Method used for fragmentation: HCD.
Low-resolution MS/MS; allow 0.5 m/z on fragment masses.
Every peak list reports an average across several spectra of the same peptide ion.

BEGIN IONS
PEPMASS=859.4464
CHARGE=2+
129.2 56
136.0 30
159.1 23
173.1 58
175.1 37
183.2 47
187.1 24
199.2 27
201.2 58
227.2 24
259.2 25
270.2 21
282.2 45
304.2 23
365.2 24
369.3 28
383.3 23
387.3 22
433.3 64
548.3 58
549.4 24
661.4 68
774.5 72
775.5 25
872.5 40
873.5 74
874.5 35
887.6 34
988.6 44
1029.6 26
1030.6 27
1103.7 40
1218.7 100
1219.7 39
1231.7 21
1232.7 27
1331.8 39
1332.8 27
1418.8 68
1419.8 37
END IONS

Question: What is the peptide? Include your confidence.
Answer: VTVSLDDTIILDGGGDK [99%]

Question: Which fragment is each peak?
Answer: 129.2 y1-H2O, 173.1 a2, 183.2 b2-H2O, 201.2 b2, 282.2 b3-H2O, 369.3 b4-H2O, 387.3 b4, 433.3 y5, 548.3 y6, 549.4 y6 isotope, 661.4 y7, 774.5 y8, 775.5 y8 isotope, 887.6 y9, 988.6 y10, 1029.6 a10, 1103.7 y11, 1218.7 y12, 1219.7 y12 isotope, 1331.8 y13, 1332.8 y13 isotope, 1418.8 y14, 1419.8 y14 isotope

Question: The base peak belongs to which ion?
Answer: The identity of the m/z 1218.7 peak is y12: the last 12 residues (DDTIILDGGGDK), charge 1+.

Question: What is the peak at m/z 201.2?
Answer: mz=201.2; ion=b2; description=the first 2 residues (VT), charge 1+

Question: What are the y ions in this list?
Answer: y5, y6, y7, y8, y9, y10, y11, y12, y13 and y14.